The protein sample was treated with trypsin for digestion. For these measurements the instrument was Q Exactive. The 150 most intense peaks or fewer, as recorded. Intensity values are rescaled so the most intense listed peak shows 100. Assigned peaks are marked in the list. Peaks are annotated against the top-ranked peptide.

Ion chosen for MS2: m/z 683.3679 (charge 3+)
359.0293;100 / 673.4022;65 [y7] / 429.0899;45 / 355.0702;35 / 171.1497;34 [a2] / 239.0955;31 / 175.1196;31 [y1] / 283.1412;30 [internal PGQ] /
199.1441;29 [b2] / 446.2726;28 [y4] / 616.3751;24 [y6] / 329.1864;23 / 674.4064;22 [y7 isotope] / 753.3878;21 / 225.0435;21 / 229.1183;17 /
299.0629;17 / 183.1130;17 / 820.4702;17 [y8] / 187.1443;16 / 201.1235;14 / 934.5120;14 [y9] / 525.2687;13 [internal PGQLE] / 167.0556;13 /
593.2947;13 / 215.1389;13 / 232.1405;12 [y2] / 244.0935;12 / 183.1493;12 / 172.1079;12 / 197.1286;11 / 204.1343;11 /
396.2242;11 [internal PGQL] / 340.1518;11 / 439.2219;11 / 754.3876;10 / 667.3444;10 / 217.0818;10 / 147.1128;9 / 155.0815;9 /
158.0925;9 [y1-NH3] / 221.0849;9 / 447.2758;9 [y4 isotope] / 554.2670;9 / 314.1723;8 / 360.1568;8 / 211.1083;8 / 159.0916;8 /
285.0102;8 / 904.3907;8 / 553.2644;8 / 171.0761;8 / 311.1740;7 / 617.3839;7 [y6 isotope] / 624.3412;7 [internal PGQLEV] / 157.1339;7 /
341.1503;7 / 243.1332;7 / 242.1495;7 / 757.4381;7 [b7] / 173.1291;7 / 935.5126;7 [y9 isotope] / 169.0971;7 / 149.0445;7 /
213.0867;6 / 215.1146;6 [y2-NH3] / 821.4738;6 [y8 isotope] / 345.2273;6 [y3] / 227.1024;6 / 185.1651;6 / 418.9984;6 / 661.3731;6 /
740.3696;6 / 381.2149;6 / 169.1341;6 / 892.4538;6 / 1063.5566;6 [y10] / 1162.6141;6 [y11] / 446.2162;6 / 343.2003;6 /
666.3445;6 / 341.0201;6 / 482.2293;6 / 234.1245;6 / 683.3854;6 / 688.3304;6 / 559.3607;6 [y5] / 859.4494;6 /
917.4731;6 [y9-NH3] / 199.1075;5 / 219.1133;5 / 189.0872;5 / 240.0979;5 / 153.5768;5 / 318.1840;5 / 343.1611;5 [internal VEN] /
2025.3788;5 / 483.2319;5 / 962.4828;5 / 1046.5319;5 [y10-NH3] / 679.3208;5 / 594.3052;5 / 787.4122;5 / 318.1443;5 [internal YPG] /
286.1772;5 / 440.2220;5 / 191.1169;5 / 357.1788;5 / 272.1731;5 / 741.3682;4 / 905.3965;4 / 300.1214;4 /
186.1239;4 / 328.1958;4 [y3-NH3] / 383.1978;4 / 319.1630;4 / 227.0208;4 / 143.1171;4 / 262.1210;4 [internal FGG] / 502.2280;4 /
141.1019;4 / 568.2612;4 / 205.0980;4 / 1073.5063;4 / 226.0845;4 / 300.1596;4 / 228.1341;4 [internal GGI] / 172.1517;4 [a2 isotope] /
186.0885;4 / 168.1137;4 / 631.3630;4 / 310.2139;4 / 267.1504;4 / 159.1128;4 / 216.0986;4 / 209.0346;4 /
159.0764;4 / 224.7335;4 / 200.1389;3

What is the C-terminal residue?
R, arginine.

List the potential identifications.
VVYPGQLEVENFGGITLGR [99%]

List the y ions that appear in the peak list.
y1, y2, y3, y4, y5, y6, y7, y8, y9, y10 and y11.

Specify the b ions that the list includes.
b2 and b7.

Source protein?
Uncharacterized protein (NITMOv2_2998, A0A0K2GEN2), residues 66 to 84.

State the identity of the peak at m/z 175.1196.
At m/z 175.1196: y1, corresponding to the last residue (R), charge 1+.